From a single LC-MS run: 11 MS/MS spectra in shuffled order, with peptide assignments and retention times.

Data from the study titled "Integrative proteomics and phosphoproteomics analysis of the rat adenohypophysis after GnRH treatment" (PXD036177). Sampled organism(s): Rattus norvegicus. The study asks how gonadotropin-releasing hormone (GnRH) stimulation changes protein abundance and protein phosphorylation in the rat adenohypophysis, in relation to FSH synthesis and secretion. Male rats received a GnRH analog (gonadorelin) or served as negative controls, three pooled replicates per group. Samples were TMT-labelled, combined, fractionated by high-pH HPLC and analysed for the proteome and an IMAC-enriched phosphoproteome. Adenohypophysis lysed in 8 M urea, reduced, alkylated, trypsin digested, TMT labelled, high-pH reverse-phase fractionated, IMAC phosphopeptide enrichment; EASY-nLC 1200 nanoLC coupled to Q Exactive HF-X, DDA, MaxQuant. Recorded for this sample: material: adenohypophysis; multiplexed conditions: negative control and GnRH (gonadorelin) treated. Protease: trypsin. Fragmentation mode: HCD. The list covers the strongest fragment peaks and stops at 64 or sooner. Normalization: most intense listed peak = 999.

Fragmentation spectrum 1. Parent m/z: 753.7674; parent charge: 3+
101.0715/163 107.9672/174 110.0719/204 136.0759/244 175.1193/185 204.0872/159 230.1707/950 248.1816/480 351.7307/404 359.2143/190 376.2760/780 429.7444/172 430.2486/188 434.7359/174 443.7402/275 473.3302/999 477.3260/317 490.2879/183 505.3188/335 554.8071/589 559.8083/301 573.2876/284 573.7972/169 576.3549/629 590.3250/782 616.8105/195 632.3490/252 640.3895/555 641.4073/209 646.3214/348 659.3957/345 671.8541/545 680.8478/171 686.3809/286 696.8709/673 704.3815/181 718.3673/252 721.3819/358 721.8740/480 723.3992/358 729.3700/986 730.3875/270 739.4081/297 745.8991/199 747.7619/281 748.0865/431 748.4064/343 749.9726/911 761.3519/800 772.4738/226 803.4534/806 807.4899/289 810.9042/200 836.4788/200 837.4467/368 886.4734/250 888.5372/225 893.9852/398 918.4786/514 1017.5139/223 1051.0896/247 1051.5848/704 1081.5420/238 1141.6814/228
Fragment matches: 376.2760 y1 +K(tmt), 473.3302 y2 +P, 888.5372 y6, 1141.6814 y9 +PGV, 749.9726 y10++ +K(tmt), 807.4899 y11++ +D, 359.2143 b1 +(tmt)-E, 430.2486 b2 +A, 646.3214 b4 +TD, 761.3519 b5 +D, 559.8083 b6++ +K(tmt), 686.3809 b9++ +PGV, 837.4467 b12++ +SSQ, 893.9852 b13++ +L, 721.3819 b10-NH3++, 747.7619 precursor-H2O+++, 748.0865 precursor-NH3+++, 101.0715 imm Q, 230.1707 whole tag
Possible peptides:
1) (tmt)-EATDDK(tmt)PGVSSQLPK(tmt) | 0.99
Elution time: 29.2 minutes

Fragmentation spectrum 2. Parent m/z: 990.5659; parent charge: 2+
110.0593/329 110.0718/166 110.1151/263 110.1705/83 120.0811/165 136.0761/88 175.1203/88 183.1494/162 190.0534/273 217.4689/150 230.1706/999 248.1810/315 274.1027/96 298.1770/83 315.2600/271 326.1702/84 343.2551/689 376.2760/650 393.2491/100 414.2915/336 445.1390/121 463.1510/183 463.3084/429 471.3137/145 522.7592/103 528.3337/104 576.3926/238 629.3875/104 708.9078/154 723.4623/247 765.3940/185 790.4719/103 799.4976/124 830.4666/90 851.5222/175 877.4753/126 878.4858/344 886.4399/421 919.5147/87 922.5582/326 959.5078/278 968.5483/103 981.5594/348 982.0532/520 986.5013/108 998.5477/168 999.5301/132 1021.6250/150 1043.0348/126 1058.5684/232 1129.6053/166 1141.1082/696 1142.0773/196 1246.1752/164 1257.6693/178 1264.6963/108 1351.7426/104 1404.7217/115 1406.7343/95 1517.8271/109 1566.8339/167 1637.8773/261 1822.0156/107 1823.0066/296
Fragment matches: 376.2760 y1 +K(tmt), 463.3084 y2 +S, 576.3926 y3 +L, 723.4623 y4 +F, 851.5222 y5 +Q, 922.5582 y6 +A, 1021.6250 y7 +V, 1351.7426 y10 +SNE, 1566.8339 y13 +GGT, 1637.8773 y14 +A, 343.2551 b1 +(tmt)-I, 414.2915 b2 +A, 471.3137 b3 +G, 528.3337 b4 +G, 629.3875 b5 +T, 959.5078 b8 +SNE, 1058.5684 b9 +V, 1129.6053 b10 +A, 1257.6693 b11 +Q, 1404.7217 b12 +F, 1517.8271 b13 +L, 315.2600 a1, 981.5594 precursor-H2O++, 982.0532 precursor-NH3++, 120.0811 imm F, 230.1706 whole tag
Possible peptides:
1) (tmt)-IAGGTSNEVAQFLSK(tmt) | 0.99
Elution time: 47.7 minutes

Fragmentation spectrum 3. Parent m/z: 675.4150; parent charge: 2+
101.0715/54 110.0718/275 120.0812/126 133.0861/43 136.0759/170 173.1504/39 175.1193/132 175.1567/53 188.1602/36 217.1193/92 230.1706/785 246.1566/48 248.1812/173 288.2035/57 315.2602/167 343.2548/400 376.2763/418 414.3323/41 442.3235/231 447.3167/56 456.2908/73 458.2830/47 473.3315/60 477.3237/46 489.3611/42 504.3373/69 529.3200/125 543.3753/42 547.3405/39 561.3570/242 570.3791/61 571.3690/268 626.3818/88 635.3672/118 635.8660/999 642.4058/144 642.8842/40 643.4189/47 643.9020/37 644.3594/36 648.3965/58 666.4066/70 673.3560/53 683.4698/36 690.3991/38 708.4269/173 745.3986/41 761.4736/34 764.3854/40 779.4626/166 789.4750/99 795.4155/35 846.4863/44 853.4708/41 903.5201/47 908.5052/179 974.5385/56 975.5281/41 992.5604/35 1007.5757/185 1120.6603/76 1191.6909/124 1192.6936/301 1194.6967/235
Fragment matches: 376.2763 y1 +K(tmt), 447.3167 y2 +A, 504.3373 y3 +G, 561.3570 y4 +G, 708.4269 y5 +F, 779.4626 y6 +A, 908.5052 y7 +E, 1007.5757 y8 +V, 343.2548 b1 +(tmt)-L, 442.3235 b2 +V, 571.3690 b3 +E, 642.4058 b4 +A, 789.4750 b5 +F, 846.4863 b6 +G, 903.5201 b7 +G, 315.2602 a1, 414.3323 a2, 543.3753 a3, 761.4736 a5, 666.4066 precursor-H2O++, 120.0812 imm F, 230.1706 whole tag
Possible peptides:
1) (tmt)-LVEAFGGAK(tmt) | 0.99
Elution time: 41.8 minutes

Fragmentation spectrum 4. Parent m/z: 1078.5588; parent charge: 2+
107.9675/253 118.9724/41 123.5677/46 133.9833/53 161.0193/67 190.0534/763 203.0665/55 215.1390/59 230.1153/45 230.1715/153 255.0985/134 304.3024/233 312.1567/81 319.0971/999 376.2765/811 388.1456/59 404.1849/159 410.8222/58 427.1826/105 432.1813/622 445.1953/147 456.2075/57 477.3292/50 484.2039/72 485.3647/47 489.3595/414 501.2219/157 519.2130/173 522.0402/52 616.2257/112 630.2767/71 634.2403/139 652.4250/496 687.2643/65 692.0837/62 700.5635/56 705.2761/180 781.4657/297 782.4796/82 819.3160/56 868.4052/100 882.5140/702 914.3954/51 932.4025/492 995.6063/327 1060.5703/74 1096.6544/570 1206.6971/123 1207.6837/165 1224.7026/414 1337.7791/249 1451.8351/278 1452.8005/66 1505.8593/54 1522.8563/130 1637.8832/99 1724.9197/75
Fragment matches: 376.2765 y1 +K(tmt), 489.3595 y2 +L, 652.4250 y3 +Y, 781.4657 y4 +E, 882.5140 y5 +T, 995.6063 y6 +L, 1096.6544 y7 +T, 1224.7026 y8 +Q, 1337.7791 y9 +L, 1451.8351 y10 +N, 1522.8563 y11 +A, 1637.8832 y12 +D, 1724.9197 y13 +S, 190.0534 b1 +(ac)-M(ox), 319.0971 b2 +E, 432.1813 b3 +L, 519.2130 b4 +S, 634.2403 b5 +D, 705.2761 b6 +A, 819.3160 b7 +N, 932.4025 b8 +L, 1206.6971 y8-H2O, 1207.6837 y8-NH3, 1505.8593 y11-NH3, 255.0985 b2-CH4SO, 616.2257 b5-H2O, 687.2643 b6-H2O, 868.4052 b8-CH4SO, 914.3954 b8-H2O, 404.1849 a3, 203.0665 int(SD), 215.1390 int(TL), 230.1153 int(QT), 388.1456 int(SDAN), 445.1953 int(ELSD), 230.1715 whole tag
Possible peptides:
1) (ac)-M(ox)ELSDANLQTLTEYLK(tmt) | 0.99
Elution time: 54.5 minutes

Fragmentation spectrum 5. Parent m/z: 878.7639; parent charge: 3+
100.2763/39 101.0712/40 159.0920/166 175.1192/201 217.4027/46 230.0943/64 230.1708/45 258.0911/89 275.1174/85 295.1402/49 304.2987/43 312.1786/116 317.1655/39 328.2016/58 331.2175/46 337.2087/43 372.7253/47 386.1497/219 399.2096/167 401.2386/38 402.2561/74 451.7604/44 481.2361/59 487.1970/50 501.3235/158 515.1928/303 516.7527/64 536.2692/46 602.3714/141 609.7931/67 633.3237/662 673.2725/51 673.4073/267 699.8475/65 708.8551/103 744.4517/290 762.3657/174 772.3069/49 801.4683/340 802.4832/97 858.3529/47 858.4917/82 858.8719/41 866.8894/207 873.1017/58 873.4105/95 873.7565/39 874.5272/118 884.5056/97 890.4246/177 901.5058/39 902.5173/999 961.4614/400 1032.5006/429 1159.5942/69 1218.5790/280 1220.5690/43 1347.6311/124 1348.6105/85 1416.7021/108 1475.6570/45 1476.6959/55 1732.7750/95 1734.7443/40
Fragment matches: 175.1192 y1 +R, 312.1786 y2 +H, 399.2096 y3 +S, 536.2692 y4 +H, 633.3237 y5 +P, 317.1655 y5++, 762.3657 y6 +E, 890.4246 y7 +Q, 961.4614 y8 +A, 481.2361 y8++, 1032.5006 y9 +A, 516.7527 y9++, 1218.5790 y10 +W, 609.7931 y10++, 1347.6311 y11 +E, 1732.7750 y14 +PC(cam)Q, 866.8894 y14++, 331.2175 b1 +(tmt)-T, 402.2561 b2 +A, 501.3235 b3 +V, 602.3714 b4 +T, 673.4073 b5 +A, 744.4517 b6 +A, 801.4683 b7 +G, 902.5173 b8 +T, 1159.5942 b10 +PC(cam), 1416.7021 b12 +QE, 884.5056 b8-H2O, 874.5272 a8, 230.0943 int(PC(cam)-CO), 258.0911 int(PC(cam)), 386.1497 int(PC(cam)Q), 487.1970 int(TPC(cam)Q), 515.1928 int(PC(cam)QE), 772.3069 int(PC(cam)QEWA), 101.0712 imm Q, 159.0920 imm W, 230.1708 whole tag
Possible peptides:
1) (tmt)-TAVTAAGTPC(cam)QEWAAQEPHSHR | 0.99
Elution time: 24.9 minutes

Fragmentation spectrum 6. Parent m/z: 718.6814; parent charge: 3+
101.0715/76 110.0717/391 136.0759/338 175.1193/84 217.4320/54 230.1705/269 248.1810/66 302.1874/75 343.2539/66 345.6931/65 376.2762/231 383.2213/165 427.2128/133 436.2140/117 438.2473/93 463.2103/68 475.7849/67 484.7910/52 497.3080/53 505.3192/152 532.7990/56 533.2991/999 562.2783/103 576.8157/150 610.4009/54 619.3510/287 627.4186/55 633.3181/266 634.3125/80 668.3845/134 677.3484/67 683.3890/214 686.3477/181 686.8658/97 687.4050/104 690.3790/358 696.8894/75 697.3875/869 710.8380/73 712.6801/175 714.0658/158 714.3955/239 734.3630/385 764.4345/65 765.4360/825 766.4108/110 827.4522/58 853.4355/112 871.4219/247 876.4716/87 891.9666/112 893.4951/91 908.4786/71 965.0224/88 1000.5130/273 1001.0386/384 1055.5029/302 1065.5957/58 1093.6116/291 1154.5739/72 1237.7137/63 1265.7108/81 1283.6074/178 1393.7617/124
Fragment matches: 175.1193 y1 +R, 463.2103 y3 +QC(cam), 562.2783 y4 +V, 633.3181 y5 +A, 734.3630 y6 +T, 871.4219 y7 +H, 436.2140 y7++, 690.3790 b5, 853.4355 b6 +Y, 1055.5029 b8 +SD, 1154.5739 b9 +V, 1283.6074 b10 +E, 710.8380 b11++ +H, 427.2128 y7-H2O++, 712.6801 precursor-H2O+++, 101.0715 imm Q, 110.0717 imm H, 136.0759 imm Y, 230.1705 whole tag
Possible peptides:
1) (tmt)-FGGQAYSDVEHTAVQC(cam)R | 0.99
Elution time: 30.8 minutes

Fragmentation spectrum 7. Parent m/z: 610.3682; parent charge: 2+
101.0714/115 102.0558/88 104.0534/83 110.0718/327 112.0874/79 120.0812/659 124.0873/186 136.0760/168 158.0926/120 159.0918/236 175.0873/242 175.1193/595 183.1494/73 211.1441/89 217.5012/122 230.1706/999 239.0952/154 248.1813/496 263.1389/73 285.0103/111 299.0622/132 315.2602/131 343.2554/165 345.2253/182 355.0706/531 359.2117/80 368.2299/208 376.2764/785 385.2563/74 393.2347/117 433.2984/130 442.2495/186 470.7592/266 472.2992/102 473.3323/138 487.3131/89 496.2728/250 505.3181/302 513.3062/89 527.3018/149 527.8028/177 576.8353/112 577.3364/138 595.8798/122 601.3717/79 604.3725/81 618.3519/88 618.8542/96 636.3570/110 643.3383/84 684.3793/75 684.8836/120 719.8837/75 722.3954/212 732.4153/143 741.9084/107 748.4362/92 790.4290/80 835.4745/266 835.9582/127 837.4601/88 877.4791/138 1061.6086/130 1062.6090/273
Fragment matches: 175.1193 y1 +R, 385.2563 y3 +PL, 748.4362 y6 +YSI, 877.4791 y7 +E, 343.2554 b1 +(tmt)-I, 472.2992 b2 +E, 722.3954 b4 +YS, 835.4745 b5 +I, 158.0926 y1-NH3, 368.2299 y3-NH3, 315.2602 a1, 102.0558 imm E, 112.0874 imm R-NH3, 136.0760 imm Y, 230.1706 whole tag
Possible peptides:
1) (tmt)-IEYSIPLR | 0.98
Elution time: 42.8 minutes

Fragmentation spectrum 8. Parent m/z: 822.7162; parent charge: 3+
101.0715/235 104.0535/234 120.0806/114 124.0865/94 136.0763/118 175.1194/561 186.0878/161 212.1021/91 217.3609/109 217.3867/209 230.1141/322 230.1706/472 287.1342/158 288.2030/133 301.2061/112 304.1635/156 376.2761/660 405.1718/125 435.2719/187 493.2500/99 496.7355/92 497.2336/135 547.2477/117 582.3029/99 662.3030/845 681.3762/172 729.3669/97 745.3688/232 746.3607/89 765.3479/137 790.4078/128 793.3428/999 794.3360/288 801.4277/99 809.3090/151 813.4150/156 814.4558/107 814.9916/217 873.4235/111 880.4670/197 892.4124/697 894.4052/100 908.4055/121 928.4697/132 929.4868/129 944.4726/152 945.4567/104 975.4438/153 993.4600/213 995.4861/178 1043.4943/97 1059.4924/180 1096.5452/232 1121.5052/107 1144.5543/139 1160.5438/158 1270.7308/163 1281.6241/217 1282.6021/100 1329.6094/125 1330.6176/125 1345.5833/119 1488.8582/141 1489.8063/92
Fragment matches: 175.1194 y1 +R, 288.2030 y2 +L, 435.2719 y3 +F, 582.3029 y4 +M(ox), 745.3688 y5 +Y, 873.4235 y6 +Q, 944.4726 y7 +A, 1059.4924 y8 +D, 1160.5438 y9 +T, 662.3030 b4, 793.3428 b5 +M, 892.4124 b6 +V, 993.4600 b7 +T, 681.3762 y5-CH4SO, 880.4670 y7-CH4SO, 1096.5452 y9-CH4SO, 1281.6241 y11-CH4SO, 894.4052 y15-NH3++, 975.4438 b7-H2O, 765.3479 a5, 186.0878 int(QG), 212.1021 int(TQ-H2O), 230.1141 int(TQ), 287.1342 int(TQG), 101.0715 imm Q, 104.0535 imm M, 120.0806 imm F, 136.0763 imm Y, 230.1706 whole tag
Possible peptides:
1) (tmt)-DMGEMVTQGQTDAQYM(ox)FLR | 0.99
Elution time: 45.6 minutes

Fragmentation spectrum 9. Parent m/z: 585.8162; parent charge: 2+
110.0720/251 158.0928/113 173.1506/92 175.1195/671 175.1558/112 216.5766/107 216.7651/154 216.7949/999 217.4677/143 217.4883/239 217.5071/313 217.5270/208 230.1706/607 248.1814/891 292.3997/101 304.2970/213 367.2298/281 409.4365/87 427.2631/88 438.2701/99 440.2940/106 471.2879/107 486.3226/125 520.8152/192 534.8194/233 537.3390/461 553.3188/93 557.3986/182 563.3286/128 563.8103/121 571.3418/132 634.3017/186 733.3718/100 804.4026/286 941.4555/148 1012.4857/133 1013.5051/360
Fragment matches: 175.1195 y1 +R, 634.3017 y5, 733.3718 y6 +V, 804.4026 y7 +A, 367.2298 b1 +(tmt)-H, 438.2701 b2 +A, 537.3390 b3 +V, 158.0928 y1-NH3, 110.0720 imm H, 230.1706 whole tag
Possible peptides:
1) (tmt)-HAVPC(cam)TTR | 0.95
Elution time: 8.4 minutes

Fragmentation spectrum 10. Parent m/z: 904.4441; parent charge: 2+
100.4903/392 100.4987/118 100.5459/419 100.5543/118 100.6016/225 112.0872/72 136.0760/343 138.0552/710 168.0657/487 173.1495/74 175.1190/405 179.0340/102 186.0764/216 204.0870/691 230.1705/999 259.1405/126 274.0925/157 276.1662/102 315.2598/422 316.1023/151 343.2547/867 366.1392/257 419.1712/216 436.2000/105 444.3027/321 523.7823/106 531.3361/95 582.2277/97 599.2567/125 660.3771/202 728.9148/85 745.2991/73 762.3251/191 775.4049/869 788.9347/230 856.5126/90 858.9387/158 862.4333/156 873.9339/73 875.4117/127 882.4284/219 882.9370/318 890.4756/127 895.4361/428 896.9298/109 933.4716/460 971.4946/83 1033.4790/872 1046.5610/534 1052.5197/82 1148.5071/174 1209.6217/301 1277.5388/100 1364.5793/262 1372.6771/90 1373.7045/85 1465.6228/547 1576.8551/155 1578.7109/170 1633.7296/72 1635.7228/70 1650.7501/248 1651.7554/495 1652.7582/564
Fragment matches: 175.1190 y1 +R, 276.1662 y2 +T, 436.2000 y3 +C(cam), 599.2567 y4 +Y, 762.3251 y5 +Y, 875.4117 y6 +I, 1033.4790 y8 +SA, 1148.5071 y9 +D, 1277.5388 y10 +E, 1364.5793 y11 +S, 1465.6228 y12 +T, 343.2547 b1 +(tmt)-L, 444.3027 b2 +T, 531.3361 b3 +S, 660.3771 b4 +E, 775.4049 b5 +D, 862.4333 b6 +S, 933.4716 b7 +A, 1046.5610 b8 +I, 1209.6217 b9 +Y, 1372.6771 b10 +Y, 259.1405 y2-NH3, 419.1712 y3-NH3, 582.2277 y4-NH3, 745.2991 y5-NH3, 315.2598 a1, 895.4361 precursor-H2O++, 112.0872 imm R-NH3, 136.0760 imm Y, 230.1705 whole tag
Possible peptides:
1) (tmt)-LTSEDSAIYYC(cam)TR | 0.99
Elution time: 34.8 minutes

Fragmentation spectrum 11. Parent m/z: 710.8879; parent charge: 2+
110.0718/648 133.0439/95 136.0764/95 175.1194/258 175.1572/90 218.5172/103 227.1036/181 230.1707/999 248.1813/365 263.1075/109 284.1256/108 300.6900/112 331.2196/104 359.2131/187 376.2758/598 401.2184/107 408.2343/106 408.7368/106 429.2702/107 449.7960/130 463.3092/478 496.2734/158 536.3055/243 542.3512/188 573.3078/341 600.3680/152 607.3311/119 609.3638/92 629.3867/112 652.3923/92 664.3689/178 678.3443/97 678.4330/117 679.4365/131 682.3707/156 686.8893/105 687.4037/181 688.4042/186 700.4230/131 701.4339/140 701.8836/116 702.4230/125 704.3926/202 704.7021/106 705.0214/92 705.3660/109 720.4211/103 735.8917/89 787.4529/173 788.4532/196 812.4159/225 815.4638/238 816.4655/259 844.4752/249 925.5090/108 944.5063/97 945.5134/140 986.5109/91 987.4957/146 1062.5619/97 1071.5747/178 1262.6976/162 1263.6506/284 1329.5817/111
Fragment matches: 376.2758 y1 +K(tmt), 652.3923 y3 +FE, 812.4159 y4 +C(cam), 925.5090 y5 +I, 1062.5619 y6 +H, 359.2131 b1 +(tmt)-E, 496.2734 b2 +H, 609.3638 b3 +I, 331.2196 a1, 701.8836 precursor-H2O++, 110.0718 imm H, 133.0439 imm C(cam), 230.1707 whole tag
Possible peptides:
1) (tmt)-EHIC(cam)FEK(tmt) | 0.99
Probably mixed in: (tmt)-AGAISASGPELEGASHSK(tmt)/3 at m/z 709.72, with 429.2702 b3, 463.3092 y2, 542.3512 b4, 600.3680 y3, 629.3867 b5, 687.4037 y4, 700.4230 b6, 787.4529 b7, 815.4638 y6, 844.4752 b8, 944.5063 y7
Elution time: 27.5 minutes